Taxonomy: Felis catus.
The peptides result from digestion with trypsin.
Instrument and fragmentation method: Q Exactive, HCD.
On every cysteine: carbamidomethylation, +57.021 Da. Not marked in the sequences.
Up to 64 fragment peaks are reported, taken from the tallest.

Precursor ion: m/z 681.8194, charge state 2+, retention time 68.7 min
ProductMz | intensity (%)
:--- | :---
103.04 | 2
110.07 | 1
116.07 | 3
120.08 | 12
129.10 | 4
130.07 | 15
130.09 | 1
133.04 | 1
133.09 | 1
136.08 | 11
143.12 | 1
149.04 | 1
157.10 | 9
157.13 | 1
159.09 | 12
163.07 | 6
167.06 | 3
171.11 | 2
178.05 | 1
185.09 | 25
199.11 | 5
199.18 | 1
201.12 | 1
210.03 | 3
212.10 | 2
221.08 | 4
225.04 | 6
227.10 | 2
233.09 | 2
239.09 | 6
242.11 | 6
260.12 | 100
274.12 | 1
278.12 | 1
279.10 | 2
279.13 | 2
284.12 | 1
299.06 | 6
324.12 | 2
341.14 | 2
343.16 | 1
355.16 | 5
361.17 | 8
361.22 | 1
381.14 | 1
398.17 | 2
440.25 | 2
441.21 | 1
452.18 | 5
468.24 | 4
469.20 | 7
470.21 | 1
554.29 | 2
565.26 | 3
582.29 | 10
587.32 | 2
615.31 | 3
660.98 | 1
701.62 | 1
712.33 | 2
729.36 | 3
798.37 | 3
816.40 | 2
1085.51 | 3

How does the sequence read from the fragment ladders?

Neutral precursor mass: 1361.624 Da, from m/z 681.8194 at charge 2+.

y series, reading in from the C-terminus, initial value water plus a proton (19.018):
y2 163.07: +144.05 = a gap consistent with G + S
y3 260.12: +97.05 = P
y4 361.17: +101.05 = T
From the end of the y ladder to the whole peptide (MH+): 1001.46 = unidentified residues

b-ion series, N-terminus onward, starting at 1.007 (a proton):
b2 212.10: +211.09 = a gap consistent with N + P
b3 341.14: +129.04 = E
b4 398.17: +57.03 = G
b5 469.20: +71.03 = A
b6 582.29: +113.09 = L/I
b7 729.36: +147.07 = F
b8 816.40: +87.04 = S

Between the cleavages of b 816.40 and y 361.17, by the precursor mass: 186.07 = W

These steps get as far as [gap 211.09]EGALFSWTP[gap 144.05], leaving the gaps open. Leu and Ile weigh the same, so both are written L.

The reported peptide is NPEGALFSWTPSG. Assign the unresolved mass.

The gap of 211.09 is NP, calculated 211.096.
The gap of 144.05 is SG, calculated 144.053.
Calculated mass 1361.625 Da; observed 1361.624 Da.

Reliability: 99%
Matched peaks: 120.08: immonium F; 157.10: internal-PS-CO; 159.09: immonium W; 163.07: y2; 171.11: internal-TP-CO; 185.09: internal-PS; 199.11: internal-TP; 212.10: b2; 227.10: internal-PE; 242.11: y3-H2O; 260.12: y3; 274.12: internal-SW; 284.12: internal-PEG; 324.12: b3-NH3; 341.14: b3; 343.16: y4-H2O; 355.16: internal-PEGA; 361.17: y4; 381.14: b4-NH3; 398.17: b4; 441.21: a5; 452.18: b5-NH3; 468.24: internal-PEGAL; 469.20: b5; 554.29: a6; 565.26: b6-NH3; 582.29: b6; 615.31: internal-PEGALF; 712.33: b7-NH3; 729.36: b7; 798.37: b8-H2O; 816.40: b8; 1085.51: b10-H2O